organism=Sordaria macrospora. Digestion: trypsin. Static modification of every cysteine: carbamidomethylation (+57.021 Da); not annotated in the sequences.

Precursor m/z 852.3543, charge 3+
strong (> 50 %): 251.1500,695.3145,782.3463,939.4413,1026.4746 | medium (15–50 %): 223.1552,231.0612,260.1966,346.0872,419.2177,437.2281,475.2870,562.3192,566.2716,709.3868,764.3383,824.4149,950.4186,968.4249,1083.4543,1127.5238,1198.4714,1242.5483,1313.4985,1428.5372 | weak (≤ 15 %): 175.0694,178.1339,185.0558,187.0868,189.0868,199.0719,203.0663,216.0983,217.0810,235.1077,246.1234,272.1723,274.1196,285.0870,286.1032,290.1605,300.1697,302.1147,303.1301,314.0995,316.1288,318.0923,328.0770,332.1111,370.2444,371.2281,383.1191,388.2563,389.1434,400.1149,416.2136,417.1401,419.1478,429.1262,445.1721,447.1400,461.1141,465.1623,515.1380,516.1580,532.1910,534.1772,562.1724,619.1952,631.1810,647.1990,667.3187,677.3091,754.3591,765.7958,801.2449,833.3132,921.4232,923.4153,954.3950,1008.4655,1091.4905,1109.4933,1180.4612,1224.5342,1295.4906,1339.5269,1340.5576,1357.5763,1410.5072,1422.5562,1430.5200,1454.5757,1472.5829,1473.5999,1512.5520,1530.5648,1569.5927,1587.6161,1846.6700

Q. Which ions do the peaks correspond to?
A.
y2 +LK 260.1966
y3 +Q 388.2563
y4 +S 475.2870
y5 +S 562.3192
y6 +F 709.3868
y7 +D 824.4149
y8 +D 939.4413
y9 +S 1026.4746
y10 +T 1127.5238
y11 +D 1242.5483
y12 +D 1357.5763
y14 +DD 1587.6161
b2 +HL 251.1500
b3 +W 437.2281
b4 +E 566.2716
b5 +E 695.3145
b6 +S 782.3463
b7 +W 968.4249
b8 +D 1083.4543
b9 +D 1198.4714
b10 +D 1313.4985
b11 +D 1428.5372
b15 1846.6700
y3-H2O 370.2444
y3-NH3 371.2281
y8-H2O 921.4232
y9-H2O 1008.4655
y11-H2O 1224.5342
y12-NH3 1340.5576
b3-H2O 419.2177
b5-H2O 677.3091
b6-H2O 764.3383
b7-H2O 950.4186
b9-H2O 1180.4612
b10-H2O 1295.4906
a2 223.1552
a5 667.3187
int SS 175.0694
int SD-H2O 185.0558
int TS 189.0868
int ES-H2O 199.0719
int SD 203.0663
int SQ 216.0983
int ES 217.0810
int DD 231.0612
int FS 235.1077
int SW-CO 246.1234
int SW 274.1196
int LW 300.1697
int WD 302.1147
int SSQ 303.1301
int DDT-H2O 314.0995
int WE 316.1288
int SDD 318.0923
int DDT 332.1111
int DDD 346.0872
int SWD 389.1434
int SSQL 416.2136
int WDD 417.1401
int WEE 445.1721
int DDDD 461.1141
int SDDF 465.1623

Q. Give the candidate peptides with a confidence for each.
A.
- HLWEESWDDDDTSDDFSSQLK (0.99)

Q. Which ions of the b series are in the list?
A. b2, b3, b4, b5, b6, b7, b8, b9, b10, b11 and b15.

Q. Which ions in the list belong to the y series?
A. y2, y3, y4, y5, y6, y7, y8, y9, y10, y11, y12 and y14.

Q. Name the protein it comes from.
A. 26S proteasome complex subunit SEM1 (SMACR_03049, A0A8S8ZR06), residues 59 to 79.

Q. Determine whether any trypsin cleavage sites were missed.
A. No missed cleavages.